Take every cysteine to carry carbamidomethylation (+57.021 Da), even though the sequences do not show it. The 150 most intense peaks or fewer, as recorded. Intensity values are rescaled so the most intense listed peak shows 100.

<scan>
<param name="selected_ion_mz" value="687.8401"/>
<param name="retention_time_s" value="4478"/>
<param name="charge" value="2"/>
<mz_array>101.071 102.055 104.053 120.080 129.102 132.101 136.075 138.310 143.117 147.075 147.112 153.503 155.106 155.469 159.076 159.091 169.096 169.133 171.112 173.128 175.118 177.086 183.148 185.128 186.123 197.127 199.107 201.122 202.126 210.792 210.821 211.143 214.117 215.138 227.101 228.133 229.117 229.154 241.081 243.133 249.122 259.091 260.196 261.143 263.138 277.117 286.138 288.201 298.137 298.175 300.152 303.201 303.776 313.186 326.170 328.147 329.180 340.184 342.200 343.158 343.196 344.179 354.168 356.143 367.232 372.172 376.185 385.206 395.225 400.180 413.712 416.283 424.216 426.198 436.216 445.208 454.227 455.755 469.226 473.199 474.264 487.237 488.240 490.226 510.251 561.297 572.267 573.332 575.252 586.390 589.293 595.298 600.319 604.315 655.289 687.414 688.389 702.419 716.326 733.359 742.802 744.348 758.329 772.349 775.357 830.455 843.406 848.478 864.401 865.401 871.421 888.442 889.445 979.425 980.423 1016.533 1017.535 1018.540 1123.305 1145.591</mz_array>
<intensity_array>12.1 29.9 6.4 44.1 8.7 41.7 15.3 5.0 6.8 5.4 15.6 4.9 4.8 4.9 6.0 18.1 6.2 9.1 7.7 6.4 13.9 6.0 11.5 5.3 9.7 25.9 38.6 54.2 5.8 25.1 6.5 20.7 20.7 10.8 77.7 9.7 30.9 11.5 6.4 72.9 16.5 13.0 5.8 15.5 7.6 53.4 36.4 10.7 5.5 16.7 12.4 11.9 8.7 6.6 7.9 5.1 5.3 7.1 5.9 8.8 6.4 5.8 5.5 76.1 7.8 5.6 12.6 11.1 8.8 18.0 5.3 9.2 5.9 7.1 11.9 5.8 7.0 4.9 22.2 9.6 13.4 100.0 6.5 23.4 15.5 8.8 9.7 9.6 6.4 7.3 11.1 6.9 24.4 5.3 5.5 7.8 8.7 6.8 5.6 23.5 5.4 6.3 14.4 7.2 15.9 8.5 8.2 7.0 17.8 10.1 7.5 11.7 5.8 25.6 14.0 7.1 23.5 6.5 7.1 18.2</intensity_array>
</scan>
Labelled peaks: 102.055 Imm-E, 120.080 Imm-F, 132.101 y1+, 243.133 y2-H2O+, 249.122 a2+, 261.143 y2+, 277.117 b2+, 286.138 int. VGE, 300.152 int. GEL, 313.186 int. VNV, 340.184 int. ELP, 343.158 int. EVN, 356.143 int. PEE, 372.172 y3-H2O+, 376.185 b3+, 400.180 int. NVGE, 469.226 y4-H2O+, 473.199 b4-NH3+, 487.237 y4+, 488.240 y4+ isotope, 490.226 b4+, 561.297 a5+, 572.267 b5-NH3+, 589.293 b5+, 600.319 y5+, 758.329 b7-NH3+, 775.357 b7+, 871.421 b8-NH3+, 888.442 b8+, 889.445 b8+ isotope
First choice: FEVNVGELPEEI
Probability: 99%
Modifications: none
Elemental formula: C62H95N13O22
Calculated monoisotopic mass: 1373.6715 Da
Precursor error: -4.2 ppm
Matched intensity: 41%
Neutral mass: 1373.666 Da
Specificity: one end was not made by the enzyme
Stretches of unproven order: F1-E2, G6-E7, P9-E10

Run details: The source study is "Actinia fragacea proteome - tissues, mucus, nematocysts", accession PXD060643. Source species: Actinia fragacea. Conditions of this sample: extract: SDT buffer protein extract, trypsin digest. Protein cleavage by trypsin. Setup: Q Exactive HF, HCD.